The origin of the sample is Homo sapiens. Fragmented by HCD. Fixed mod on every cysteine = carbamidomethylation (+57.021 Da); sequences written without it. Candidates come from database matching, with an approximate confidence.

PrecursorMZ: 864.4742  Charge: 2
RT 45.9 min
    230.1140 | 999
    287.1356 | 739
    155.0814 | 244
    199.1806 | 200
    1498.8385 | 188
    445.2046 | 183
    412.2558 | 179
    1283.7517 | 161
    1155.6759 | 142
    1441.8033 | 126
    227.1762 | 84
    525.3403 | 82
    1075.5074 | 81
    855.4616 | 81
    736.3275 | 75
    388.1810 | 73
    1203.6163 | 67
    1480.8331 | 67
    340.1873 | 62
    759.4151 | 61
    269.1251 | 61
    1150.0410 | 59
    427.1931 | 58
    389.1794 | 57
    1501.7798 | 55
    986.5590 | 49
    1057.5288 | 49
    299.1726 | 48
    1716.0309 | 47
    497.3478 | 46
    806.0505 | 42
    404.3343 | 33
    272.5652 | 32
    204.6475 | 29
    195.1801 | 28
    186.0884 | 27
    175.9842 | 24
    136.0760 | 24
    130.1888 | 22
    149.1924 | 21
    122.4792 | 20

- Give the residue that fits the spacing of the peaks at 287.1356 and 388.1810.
  A gap of 101.0454 fits threonine (T), residue mass 101.0477.

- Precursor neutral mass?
  It comes to 1726.934 Da, via (m/z − 1.00728) × 2.

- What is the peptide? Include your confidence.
  LIGQIKPELYQGTGPGG
Posterior probability: 99%

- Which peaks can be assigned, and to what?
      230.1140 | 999 [y3]
    287.1356 | 739 [y4]
    155.0814 | 244 [GP internal]
    199.1806 | 200 [a2]
    1498.8385 | 188 [b14]
    445.2046 | 183 [y6]
    412.2558 | 179 [b4]
    1283.7517 | 161 [unknown]
    1155.6759 | 142 [b10]
    1441.8033 | 126 [b13]
    227.1762 | 84 [b2]
    525.3403 | 82 [b5]
    1075.5074 | 81 [y11]
    855.4616 | 81 [p-18^2]
    736.3275 | 75 [y8]
    388.1810 | 73 [y5]
    1203.6163 | 67 [unknown]
    1480.8331 | 67 [unknown]
    340.1873 | 62 [PEL internal]
    759.4151 | 61 [unknown]
    269.1251 | 61 [y4-18]
    1150.0410 | 59 [unknown]
    427.1931 | 58 [y6-18]
    389.1794 | 57 [unknown]
    1501.7798 | 55 [y15]
    986.5590 | 49 [unknown]
    1057.5288 | 49 [unknown]
    299.1726 | 48 [IGQ internal]
    1716.0309 | 47 [unknown]
    497.3478 | 46 [a5]
    806.0505 | 42 [unknown]
    404.3343 | 33 [unknown]
    272.5652 | 32 [unknown]
    204.6475 | 29 [unknown]
    195.1801 | 28 [unknown]
    186.0884 | 27 [GQ internal]
    175.9842 | 24 [unknown]
    136.0760 | 24 [Imm-Y]
    130.1888 | 22 [unknown]
    149.1924 | 21 [unknown]
    122.4792 | 20 [unknown]